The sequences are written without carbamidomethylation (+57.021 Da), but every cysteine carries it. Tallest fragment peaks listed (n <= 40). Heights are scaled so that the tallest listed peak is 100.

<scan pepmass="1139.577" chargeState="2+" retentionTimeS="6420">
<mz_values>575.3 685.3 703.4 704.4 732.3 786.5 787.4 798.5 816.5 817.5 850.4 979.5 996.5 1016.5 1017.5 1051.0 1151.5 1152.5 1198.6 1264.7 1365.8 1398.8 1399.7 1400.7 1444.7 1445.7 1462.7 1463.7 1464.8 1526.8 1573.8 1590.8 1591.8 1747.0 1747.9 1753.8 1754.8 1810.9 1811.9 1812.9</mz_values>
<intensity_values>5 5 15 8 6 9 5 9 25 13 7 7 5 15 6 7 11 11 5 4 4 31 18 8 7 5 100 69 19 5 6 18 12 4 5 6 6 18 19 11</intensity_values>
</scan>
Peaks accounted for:
685.3,y6-18
703.4,y6
704.4,y6 M+1
798.5,b8-18
816.5,b8
817.5,b8 M+1
850.4,y7
979.5,y8
996.5,b10-18
1151.5,y10
1198.6,b12
1264.7,y11
1365.8,y12
1444.7,y13-18
1462.7,y13
1463.7,y13 M+1
1573.8,y14-17
1590.8,y14
1591.8,y14 M+1
1753.8,y15
1754.8,y15 M+1
1810.9,y16
1811.9,y16 M+1
Sequences that fit:
- IPSAVGYQPTLATEM[+15.9949]GTLQER | 98%
Mods: oxidation on M15 | Elemental formula: C98H160N26O34S | Calculated mass: 2277.1311 Da | Explained intensity: 69% | Bonds covered: 11 of 20 | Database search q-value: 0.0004 | Protein match: ATP synthase subunit beta (atpD, Q6MGM7) | Protein positions: 268-288

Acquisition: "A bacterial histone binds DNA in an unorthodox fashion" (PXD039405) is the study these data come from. Sample details: organism: Bdellovibrio bacteriovorus; material: cells; extract: sucrose gradient top fraction (soluble cytosolic proteins); method: LTQ Orbitrap Velos, CID, 120 min stepped gradient. The protein sample was treated with trypsin for digestion. MS/MS fragmentation: CID. The fragment scans are low resolution (about ±0.5 m/z).